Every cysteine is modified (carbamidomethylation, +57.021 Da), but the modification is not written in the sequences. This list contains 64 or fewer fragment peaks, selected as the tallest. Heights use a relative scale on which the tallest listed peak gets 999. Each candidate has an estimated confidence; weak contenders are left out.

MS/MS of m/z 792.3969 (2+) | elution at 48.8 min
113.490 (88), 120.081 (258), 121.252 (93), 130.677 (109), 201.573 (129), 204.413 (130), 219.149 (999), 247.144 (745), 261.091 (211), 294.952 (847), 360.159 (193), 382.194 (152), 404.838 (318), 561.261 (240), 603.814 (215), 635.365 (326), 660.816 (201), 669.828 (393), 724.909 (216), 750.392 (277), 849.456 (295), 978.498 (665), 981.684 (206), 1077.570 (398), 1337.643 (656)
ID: FVMEVEVDGQKFR
Estimated probability: 99%
Mods: none
Elemental formula: C71H110N18O21S
Error: -1.3 ppm
Bonds covered: 7 of 12
Species: Homo sapiens
Order taken from the database: F1-V2, G9-R13
Matched peaks:
- 635.365: y5
- 750.392: y6
- 849.456: y7
- 978.498: y8
- 1077.570: y9
- 603.814: y10 2+
- 1337.643: y11
- 247.144: b2
- 660.816: y11-NH3 2+
- 219.149: a2
- 261.091: internal ME
- 360.159: internal VME
- 120.081: imm F

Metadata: This one is from Homo sapiens. Protein digestion was performed with trypsin. Dissociation method: HCD.